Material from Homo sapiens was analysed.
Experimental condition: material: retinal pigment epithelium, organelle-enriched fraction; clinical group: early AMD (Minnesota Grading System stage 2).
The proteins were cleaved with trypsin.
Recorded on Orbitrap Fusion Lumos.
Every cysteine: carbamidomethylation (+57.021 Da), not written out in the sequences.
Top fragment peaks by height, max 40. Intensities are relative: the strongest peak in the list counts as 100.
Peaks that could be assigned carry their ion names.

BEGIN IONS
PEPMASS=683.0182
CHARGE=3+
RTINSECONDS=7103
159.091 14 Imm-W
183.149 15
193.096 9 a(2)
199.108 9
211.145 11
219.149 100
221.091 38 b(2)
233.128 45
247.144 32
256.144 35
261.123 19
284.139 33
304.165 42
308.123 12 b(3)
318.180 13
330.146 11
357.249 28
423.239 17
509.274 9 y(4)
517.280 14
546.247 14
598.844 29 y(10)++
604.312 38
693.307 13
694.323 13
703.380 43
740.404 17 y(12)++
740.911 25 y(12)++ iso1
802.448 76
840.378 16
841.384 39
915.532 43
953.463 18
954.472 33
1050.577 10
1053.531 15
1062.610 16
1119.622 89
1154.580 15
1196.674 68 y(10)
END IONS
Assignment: YGSPYPWPLNHILAYQK
Confidence in the match: fairly confident
Error: -1.7 ppm
Explained intensity: 20%
Backbone bonds with an ion: 5 of 16
Stretches of unproven order: Y1-G2, P4-Y5, P6-W7, P8-L13, A14-K17
Looks chimeric with: FVGFIVVSCPLK (2+, m/z 683.38): b(2) (247.144), b(3) (304.165), y(3) (357.249), y(4) (517.280), y(5) (604.312), y(6) (703.380), y(7) (802.448), y(8) (915.532), y(10) (1119.622)